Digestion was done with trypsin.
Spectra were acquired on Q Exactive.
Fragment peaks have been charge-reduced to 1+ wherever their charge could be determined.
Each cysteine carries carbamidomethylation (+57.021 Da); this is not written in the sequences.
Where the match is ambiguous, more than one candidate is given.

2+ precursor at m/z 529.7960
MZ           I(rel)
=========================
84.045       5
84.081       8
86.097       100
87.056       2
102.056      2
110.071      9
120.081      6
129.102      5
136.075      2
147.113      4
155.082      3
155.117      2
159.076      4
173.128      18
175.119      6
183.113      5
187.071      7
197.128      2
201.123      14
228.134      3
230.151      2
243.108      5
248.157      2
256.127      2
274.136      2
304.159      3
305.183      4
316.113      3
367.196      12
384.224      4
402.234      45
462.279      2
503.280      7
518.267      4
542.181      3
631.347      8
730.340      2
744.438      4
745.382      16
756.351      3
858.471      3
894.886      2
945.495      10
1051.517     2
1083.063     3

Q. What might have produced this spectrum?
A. ISINQTPGTK (secure)

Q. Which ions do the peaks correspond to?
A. 147.113 = y1 | 248.157 = y2 | 305.183 = y3 | 402.234 = y4 | 503.280 = y5 | 631.347 = y6 | 745.382 = y7 | 858.471 = y8 | 945.495 = y9 | 201.123 = b2 | 129.102 = y1-H2O | 230.151 = y2-H2O | 384.224 = y4-H2O | 183.113 = b2-H2O | 173.128 = a2 | 155.082 = internal-PG | 159.076 = internal-GT | 228.134 = internal-IN | 243.108 = internal-NQ | 256.127 = internal-TPG | 84.045 = imm Q-NH3 | 84.081 = imm K-NH3 | 86.097 = imm L/I | 87.056 = imm N